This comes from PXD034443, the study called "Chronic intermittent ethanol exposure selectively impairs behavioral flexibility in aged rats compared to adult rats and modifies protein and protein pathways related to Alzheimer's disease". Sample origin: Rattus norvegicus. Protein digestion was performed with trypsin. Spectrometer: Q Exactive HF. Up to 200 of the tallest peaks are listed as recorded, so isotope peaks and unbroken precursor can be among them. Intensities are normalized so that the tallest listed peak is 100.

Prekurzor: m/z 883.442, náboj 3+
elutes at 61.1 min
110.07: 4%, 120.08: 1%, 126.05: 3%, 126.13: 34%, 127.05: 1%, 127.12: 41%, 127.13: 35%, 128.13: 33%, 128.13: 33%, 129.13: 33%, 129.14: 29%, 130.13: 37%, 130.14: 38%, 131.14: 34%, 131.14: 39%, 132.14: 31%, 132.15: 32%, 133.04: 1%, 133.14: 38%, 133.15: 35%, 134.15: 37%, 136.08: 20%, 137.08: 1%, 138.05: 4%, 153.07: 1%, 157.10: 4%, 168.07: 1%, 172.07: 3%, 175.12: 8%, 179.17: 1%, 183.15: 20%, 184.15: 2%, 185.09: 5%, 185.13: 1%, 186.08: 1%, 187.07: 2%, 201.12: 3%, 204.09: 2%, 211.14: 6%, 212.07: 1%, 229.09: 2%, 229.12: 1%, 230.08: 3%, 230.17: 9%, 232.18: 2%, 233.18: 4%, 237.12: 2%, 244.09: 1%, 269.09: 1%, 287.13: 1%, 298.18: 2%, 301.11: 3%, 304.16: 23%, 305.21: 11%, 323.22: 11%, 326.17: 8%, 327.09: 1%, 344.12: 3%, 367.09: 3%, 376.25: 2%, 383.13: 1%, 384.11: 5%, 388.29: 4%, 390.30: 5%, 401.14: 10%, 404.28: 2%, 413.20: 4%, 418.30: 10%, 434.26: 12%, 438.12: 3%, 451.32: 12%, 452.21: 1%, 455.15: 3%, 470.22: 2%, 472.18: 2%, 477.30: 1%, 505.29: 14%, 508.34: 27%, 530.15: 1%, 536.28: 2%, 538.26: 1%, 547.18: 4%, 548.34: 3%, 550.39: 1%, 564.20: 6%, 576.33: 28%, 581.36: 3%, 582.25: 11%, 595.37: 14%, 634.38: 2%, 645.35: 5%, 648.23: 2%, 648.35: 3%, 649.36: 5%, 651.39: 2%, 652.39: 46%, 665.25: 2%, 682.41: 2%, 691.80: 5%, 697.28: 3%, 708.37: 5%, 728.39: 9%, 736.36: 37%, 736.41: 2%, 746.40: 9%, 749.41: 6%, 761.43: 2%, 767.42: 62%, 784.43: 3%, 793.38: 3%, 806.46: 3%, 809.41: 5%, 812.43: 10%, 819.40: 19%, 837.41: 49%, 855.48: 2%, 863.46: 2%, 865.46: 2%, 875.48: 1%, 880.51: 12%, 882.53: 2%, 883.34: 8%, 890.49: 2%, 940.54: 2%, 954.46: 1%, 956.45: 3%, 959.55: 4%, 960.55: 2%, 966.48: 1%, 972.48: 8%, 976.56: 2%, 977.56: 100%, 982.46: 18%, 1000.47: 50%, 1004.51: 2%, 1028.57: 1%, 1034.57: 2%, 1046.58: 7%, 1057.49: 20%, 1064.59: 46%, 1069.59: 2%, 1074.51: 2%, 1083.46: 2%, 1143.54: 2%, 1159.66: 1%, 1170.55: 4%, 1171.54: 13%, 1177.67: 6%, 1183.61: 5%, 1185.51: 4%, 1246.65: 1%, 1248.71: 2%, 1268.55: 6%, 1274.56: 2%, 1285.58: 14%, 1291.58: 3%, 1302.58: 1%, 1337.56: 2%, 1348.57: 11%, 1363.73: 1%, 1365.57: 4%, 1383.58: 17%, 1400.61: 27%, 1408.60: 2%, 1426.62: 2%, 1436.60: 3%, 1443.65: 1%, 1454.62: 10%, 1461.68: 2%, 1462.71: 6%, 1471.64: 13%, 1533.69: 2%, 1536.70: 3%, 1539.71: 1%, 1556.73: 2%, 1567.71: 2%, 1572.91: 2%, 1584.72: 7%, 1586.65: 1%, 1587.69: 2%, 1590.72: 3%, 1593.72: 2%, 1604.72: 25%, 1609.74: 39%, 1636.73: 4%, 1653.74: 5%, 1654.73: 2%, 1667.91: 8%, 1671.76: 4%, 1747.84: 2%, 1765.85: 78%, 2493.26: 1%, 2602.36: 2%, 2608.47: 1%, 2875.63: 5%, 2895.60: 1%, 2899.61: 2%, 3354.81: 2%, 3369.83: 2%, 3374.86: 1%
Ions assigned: 451.32 -> y1 +K(+304.21), 508.34 -> y2 +G, 595.37 -> y3 +S, 652.39 -> y4 +G, 767.42 -> y5 +D, 880.51 -> y6 +I, 977.56 -> y7 +P, 1064.59 -> y8 +S, 1177.67 -> y9 +L, 1248.71 -> y10 +A, 1363.73 -> y11 +D, 434.26 -> b1 +(+304.21)-E, 505.29 -> b2 +A, 576.33 -> b3 +A, 736.36 -> b4 +C(+57.02), 837.41 -> b5 +T, 1000.47 -> b6 +Y, 1057.49 -> b7 +G, 1171.54 -> b8 +N, 1285.58 -> b9 +N, 1400.61 -> b10 +D, 1471.64 -> b11 +A, 1584.72 -> b12 +L, 1671.76 -> b13 +S, 634.38 -> y4-H2O, 749.41 -> y5-H2O, 959.55 -> y7-H2O, 1046.58 -> y8-H2O, 1159.66 -> y9-H2O, 819.40 -> b5-H2O, 982.46 -> b6-H2O, 1268.55 -> b9-NH3, 1383.58 -> b10-NH3, 1454.62 -> b11-NH3, 1567.71 -> b12-NH3, 1653.74 -> b13-H2O, 477.30 -> a2, 548.34 -> a3, 708.37 -> a4, 809.41 -> a5, 972.48 -> a6, 1143.54 -> a8, 1443.65 -> a11, 1556.73 -> a12, 157.10 -> int. SP-CO, 172.07 -> int. GN, 183.15 -> int. PI-CO, 185.09 -> int. SP, 185.13 -> int. AL, 187.07 -> int. DA, 201.12 -> int. LS, 211.14 -> int. PI, 229.09 -> int. NN, 229.12 -> int. ID, 230.08 -> int. ND, 298.18 -> int. LSP, 301.11 -> int. NDA, 326.17 -> int. PID, 344.12 -> int. NND, 401.14 -> int. GNND, 413.20 -> int. SPID, 470.22 -> int. PIDGS, 133.04 -> immonium C(cam), 136.08 -> immonium Y, 305.21 -> intact tag, 126.13 -> tag reporter, 127.12 -> tag reporter, 127.13 -> tag reporter, 128.13 -> tag reporter, 128.13 -> tag reporter, 129.13 -> tag reporter, 129.14 -> tag reporter, 130.13 -> tag reporter, 130.14 -> tag reporter, 131.14 -> tag reporter, 131.14 -> tag reporter, 132.14 -> tag reporter, 132.15 -> tag reporter, 133.14 -> tag reporter, 133.15 -> tag reporter, 134.15 -> tag reporter, 137.08 -> immonium Y isotope, 184.15 -> int. PI-CO isotope, 960.55 -> y7-H2O isotope, 1654.73 -> b13-H2O isotope
Candidates, best first: {"(+304.21)-EAAC(+57.02)TYGNNDALSPIDGSGK(+304.21)": "99%"}
Mods: a TMTpro tag on the N-terminus, carbamidomethylation on C4 and a TMTpro tag on K20 | Formula: C99[13C]14H180N26[15N]4O40S | Calculated mass: 2647.3045 Da | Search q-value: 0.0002 | Source protein: Cordon-bleu WH2 repeat protein-like 1 (Cobll1, A0ABK0LX00) | Position in protein: 746-765 | Species: Rattus norvegicus | Order not fixed by the main ion series: none